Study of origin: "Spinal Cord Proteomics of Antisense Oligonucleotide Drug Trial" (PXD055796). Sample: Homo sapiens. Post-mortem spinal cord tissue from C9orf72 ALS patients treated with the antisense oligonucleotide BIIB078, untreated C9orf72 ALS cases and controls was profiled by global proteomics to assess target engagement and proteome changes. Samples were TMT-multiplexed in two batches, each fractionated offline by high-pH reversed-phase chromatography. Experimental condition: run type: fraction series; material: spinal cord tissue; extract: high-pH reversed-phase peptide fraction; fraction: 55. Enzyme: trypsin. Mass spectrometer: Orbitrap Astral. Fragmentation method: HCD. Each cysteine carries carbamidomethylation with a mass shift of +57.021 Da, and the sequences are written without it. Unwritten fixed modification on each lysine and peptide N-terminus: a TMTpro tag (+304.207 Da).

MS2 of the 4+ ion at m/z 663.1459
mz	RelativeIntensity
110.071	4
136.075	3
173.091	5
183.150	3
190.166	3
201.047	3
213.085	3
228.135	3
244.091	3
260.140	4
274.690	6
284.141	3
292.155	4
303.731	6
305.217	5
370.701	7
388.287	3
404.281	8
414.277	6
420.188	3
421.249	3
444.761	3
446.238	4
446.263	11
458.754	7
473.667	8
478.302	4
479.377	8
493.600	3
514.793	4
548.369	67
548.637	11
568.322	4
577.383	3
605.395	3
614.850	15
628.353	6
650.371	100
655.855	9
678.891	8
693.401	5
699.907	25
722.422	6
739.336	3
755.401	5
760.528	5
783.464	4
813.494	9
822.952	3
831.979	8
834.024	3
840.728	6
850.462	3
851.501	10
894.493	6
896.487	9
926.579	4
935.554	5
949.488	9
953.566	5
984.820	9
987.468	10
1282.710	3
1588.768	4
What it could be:
1. VHLEGIFQAVYTAGVVLPK (0.99)
PTMs: only the fixed ones
Calculated mass: 2648.5551 Da
Mass error: -0.2 ppm
Share of listed intensity explained: 50%
Backbone bonds with an ion: 8 of 18
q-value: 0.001
Protein: Glycylpeptide N-tetradecanoyltransferase 1 (NMT1, P30419)
Precursor neutral mass: 2648.554 Da
Order not fixed by the main ion series: H2-E4, G5-I6, F7-Q8, Y11-V15, V16-L17, P18-K19
Fragment annotation:
y2 548.37
y2++ 274.69
y4 760.53
b1 404.28
b4 783.46
b6 953.57
b8++ 614.85
b9++ 650.37
b10++ 699.91
b6-H2O 935.55
b9-NH3 1282.71
b12-H2O++ 822.95
int. TA 173.09
int. AGV 228.14
int. GIFQ 446.24
H immonium 110.07
Y immonium 136.08